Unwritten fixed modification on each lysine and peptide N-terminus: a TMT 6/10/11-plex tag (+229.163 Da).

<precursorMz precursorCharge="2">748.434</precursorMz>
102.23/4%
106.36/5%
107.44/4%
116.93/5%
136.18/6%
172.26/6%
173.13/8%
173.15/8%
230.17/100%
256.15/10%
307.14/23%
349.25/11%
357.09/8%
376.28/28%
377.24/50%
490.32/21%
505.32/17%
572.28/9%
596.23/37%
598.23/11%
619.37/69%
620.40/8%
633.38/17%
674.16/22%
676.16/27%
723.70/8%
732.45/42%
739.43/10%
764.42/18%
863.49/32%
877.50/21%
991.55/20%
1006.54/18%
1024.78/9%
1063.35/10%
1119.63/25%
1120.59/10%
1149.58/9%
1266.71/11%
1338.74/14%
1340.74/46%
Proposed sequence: FLELMQEK, probability 99%
Mods: only the fixed ones
Share of listed intensity explained: 62%
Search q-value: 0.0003
Fragment assignments: {"376.28": "y1", "505.32": "y2", "633.38": "y3", "764.42": "y4", "877.50": "y5", "1006.54": "y6", "1119.63": "y7", "377.24": "b1", "490.32": "b2", "619.37": "b3", "732.45": "b4", "863.49": "b5", "991.55": "b6", "1120.59": "b7", "349.25": "a1", "739.43": "parent-H2O++", "230.17": "cleaved tag"}

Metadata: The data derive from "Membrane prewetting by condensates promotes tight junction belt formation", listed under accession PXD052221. The sample analysed here came from Canis lupus familiaris. Peptides were produced with trypsin as the protease. The mass spectrometer used for acquisition was Orbitrap Fusion Lumos.